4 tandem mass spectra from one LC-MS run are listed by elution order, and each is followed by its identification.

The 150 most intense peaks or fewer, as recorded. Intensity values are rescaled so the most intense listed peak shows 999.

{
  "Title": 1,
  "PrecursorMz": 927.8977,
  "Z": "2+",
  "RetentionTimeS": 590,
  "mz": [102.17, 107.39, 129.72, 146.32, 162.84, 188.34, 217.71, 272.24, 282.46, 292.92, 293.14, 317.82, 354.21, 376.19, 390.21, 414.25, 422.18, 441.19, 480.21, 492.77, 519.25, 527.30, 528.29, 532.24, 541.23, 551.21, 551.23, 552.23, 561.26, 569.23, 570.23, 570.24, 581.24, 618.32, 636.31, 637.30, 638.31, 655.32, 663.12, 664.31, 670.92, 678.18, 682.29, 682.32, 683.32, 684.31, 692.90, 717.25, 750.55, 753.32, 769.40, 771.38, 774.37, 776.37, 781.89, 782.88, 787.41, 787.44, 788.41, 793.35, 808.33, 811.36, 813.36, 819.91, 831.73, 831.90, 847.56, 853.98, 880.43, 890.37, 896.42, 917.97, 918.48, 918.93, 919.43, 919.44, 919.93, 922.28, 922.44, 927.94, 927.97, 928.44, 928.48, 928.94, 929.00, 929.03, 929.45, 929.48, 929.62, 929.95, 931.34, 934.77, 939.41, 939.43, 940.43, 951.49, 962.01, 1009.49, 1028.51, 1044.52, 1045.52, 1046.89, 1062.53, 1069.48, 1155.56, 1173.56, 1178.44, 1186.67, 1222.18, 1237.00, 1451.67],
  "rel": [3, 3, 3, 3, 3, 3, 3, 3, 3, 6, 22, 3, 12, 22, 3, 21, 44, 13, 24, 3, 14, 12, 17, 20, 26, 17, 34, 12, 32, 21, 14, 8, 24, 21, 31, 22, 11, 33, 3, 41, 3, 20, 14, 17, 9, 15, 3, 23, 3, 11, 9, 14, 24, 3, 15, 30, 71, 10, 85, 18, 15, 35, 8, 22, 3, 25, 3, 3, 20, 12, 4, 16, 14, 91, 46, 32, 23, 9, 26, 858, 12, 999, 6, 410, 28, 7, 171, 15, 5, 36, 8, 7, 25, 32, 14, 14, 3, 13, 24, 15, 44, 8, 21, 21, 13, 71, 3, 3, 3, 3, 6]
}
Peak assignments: 527.30 y_4, 787.41 y_6, 1044.52 y_8, 1173.56 y_9, 781.89 y_12++, 293.14 b_2, 569.23 b_4, 682.32 b_5, 811.36 b_6, 939.43 b_7, 769.40 y_6-H2O, 1155.56 y_9-H2O, 422.18 b_3-H2O, 551.23 b_4-H2O, 664.31 b_5-H2O, 793.35 b_6-H2O, 922.44 b_7-NH3, 102.17 a_1, 541.23 a_4, 918.93 p-H2O++, 552.23 b_4-H2O isotope, 683.32 b_5 isotope, 940.43 b_7 isotope
Interpretation: EYM[Oxidation]EIEQEPYNEHK [0.98]
Chemical formula: C80H115N19O30S
Matched intensity: 15%
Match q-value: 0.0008

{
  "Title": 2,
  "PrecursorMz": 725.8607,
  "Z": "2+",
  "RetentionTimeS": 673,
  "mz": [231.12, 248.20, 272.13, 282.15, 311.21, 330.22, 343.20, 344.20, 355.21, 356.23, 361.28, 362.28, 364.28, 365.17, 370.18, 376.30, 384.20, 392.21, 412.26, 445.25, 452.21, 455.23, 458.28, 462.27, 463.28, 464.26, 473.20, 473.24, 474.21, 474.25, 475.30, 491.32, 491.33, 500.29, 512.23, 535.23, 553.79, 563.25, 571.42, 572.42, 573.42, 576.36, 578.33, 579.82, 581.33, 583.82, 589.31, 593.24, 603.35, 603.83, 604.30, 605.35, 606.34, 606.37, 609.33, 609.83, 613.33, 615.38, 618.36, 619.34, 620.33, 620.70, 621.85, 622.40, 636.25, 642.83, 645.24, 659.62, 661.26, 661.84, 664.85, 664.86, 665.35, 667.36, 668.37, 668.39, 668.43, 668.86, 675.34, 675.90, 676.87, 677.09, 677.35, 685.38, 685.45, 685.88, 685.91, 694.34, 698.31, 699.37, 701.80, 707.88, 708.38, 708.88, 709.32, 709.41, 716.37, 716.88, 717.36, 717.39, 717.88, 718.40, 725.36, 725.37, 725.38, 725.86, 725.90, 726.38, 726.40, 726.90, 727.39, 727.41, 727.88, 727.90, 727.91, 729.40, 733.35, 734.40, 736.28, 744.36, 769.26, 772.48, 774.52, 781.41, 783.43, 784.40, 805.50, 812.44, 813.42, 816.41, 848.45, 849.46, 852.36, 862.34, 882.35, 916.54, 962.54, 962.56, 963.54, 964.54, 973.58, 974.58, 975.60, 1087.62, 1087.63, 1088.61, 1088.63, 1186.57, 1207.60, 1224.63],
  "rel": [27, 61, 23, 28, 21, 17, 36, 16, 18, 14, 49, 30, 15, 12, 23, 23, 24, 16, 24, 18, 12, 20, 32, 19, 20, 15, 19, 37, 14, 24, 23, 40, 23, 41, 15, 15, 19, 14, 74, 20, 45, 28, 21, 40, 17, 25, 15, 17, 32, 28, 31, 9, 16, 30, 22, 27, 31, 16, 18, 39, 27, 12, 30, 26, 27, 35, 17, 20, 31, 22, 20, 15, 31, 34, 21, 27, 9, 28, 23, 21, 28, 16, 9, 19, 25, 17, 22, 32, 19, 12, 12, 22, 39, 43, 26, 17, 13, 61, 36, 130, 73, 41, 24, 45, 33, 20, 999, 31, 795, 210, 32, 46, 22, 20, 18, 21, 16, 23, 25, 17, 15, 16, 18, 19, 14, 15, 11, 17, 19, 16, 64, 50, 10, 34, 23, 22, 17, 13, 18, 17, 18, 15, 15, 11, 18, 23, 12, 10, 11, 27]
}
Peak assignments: 376.30 y_3, 491.32 y_4, 605.35 y_5, 734.40 y_6, 848.45 y_7, 343.20 b_3, 603.35 b_5, 473.24 b_4-NH3, 462.27 a_4, 716.88 p-H2O++, 474.21 b_4-NH3 isotope
Interpretation: VQDFLNENDTKK [0.90]
Chemical formula: C62H99N17O23
Matched intensity: 6%
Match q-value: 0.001

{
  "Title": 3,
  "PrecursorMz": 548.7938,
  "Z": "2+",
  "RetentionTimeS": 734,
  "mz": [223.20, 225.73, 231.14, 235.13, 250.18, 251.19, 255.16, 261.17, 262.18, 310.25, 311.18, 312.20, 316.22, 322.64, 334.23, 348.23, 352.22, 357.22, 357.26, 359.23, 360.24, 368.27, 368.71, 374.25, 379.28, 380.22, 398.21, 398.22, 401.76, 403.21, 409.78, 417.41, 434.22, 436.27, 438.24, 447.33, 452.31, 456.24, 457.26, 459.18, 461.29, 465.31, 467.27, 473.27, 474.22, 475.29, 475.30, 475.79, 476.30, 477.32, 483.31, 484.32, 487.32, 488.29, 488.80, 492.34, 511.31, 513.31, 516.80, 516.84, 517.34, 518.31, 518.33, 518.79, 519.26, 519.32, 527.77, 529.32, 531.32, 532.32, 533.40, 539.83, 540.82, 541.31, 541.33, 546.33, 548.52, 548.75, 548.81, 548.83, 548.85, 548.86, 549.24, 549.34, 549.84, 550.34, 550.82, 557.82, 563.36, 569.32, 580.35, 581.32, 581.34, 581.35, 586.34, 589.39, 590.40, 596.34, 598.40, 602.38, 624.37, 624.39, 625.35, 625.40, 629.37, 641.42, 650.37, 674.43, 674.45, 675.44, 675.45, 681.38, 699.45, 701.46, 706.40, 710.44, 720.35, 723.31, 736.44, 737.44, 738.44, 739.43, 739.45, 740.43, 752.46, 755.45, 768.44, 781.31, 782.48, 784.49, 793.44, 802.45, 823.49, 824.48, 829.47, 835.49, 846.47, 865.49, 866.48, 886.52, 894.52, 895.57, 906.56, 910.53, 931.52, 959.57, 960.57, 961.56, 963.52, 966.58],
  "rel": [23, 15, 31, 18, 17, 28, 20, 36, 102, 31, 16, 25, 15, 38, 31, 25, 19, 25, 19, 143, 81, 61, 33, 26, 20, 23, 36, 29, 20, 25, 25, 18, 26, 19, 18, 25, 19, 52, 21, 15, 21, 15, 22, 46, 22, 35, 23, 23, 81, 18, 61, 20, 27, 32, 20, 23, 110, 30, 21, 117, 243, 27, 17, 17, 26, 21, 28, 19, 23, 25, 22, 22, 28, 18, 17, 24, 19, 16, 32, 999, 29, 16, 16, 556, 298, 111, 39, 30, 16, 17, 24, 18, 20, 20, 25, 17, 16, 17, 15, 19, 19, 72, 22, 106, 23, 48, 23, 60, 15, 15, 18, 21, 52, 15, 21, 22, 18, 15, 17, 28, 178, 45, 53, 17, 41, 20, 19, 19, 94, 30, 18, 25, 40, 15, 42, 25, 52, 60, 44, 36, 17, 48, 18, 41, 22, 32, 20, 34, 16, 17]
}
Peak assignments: 262.18 y_2, 359.23 y_3, 473.27 y_4, 586.34 y_5, 699.45 y_6, 846.47 y_7, 959.57 y_8, 251.19 b_2, 398.21 b_3, 511.31 b_4, 624.39 b_5, 738.44 b_6, 835.49 b_7, 456.24 y_4-NH3, 569.32 y_5-NH3, 829.47 y_7-NH3, 380.22 b_3-H2O, 720.35 b_6-H2O, 223.20 a_2, 539.83 p-H2O++, 457.26 y_4-NH3 isotope, 625.35 b_5 isotope, 739.43 b_6 isotope, 960.57 y_8 isotope
Interpretation: HLM[Oxidation]LINPDK [0.99]
Chemical formula: C48H81N13O14S
Matched intensity: 18%
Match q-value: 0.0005

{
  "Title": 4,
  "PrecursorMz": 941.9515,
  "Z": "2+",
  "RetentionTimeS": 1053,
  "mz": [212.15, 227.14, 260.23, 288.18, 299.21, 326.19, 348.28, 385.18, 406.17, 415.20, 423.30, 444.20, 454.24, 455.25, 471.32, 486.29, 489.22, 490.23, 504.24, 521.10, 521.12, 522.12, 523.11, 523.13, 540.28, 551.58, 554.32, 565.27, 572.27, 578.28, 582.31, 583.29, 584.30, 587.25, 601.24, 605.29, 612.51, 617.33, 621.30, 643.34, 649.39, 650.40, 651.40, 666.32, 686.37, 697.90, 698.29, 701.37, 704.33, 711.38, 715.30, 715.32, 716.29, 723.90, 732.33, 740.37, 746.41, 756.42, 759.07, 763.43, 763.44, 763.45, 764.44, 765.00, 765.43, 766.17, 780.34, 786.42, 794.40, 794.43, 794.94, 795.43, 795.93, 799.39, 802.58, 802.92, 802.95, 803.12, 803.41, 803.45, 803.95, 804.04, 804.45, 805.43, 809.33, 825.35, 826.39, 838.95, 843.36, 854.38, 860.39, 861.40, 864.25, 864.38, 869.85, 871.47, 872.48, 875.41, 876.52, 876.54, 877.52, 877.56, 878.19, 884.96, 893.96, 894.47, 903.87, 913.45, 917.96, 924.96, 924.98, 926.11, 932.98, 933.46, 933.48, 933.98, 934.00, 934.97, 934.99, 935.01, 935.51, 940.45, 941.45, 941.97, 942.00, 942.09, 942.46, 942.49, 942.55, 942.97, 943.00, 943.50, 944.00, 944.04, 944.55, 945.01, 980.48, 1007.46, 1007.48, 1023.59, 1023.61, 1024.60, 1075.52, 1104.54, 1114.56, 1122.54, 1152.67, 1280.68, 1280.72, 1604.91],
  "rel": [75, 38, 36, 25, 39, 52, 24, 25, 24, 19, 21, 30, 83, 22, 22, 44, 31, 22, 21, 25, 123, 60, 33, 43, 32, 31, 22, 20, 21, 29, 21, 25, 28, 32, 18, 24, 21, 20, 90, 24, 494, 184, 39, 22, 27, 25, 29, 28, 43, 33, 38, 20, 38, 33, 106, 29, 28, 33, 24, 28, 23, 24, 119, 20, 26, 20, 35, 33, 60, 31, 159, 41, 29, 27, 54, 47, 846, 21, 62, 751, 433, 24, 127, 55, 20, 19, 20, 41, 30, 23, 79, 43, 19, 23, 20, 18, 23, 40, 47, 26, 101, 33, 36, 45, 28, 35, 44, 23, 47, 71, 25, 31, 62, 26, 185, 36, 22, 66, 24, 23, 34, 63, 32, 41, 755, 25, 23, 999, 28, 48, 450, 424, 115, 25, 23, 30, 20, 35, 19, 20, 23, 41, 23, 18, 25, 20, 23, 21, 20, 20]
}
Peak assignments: 260.23 y_2, 423.30 y_3, 649.39 y_5, 763.43 y_6, 876.52 y_7, 1023.61 y_8, 1604.91 y_13, 802.95 y_13++, 732.33 b_6, 860.39 b_7, 1007.46 b_8, 587.25 b_5-NH3, 715.30 b_6-NH3, 843.36 b_7-NH3, 348.28 a_3, 704.33 a_6, 650.40 y_5 isotope, 861.40 b_7 isotope
Interpretation: YDPNNQQFLNPEYIK [0.90]
Chemical formula: C86H123N21O27
Matched intensity: 20%
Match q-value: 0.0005

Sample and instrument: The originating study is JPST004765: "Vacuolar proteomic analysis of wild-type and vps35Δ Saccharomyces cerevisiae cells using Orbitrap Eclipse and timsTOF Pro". The biological source of the sample is Saccharomyces cerevisiae. Label-free proteomics of vacuoles isolated from wild-type and vps35Δ (retromer-deficient) Saccharomyces cerevisiae BY4741 cells harvested at stationary phase. The aim is to identify retromer cargoes that accumulate on vacuoles when retromer fails and that promote vacuolar membrane curvature linked to lipid droplet degradation. The sample: strain: BY4741; material: isolated vacuoles; genotype: wild type; time: stationary phase. The proteins were cleaved with trypsin. Fragments were measured at unit resolution, so match them within 0.5 m/z.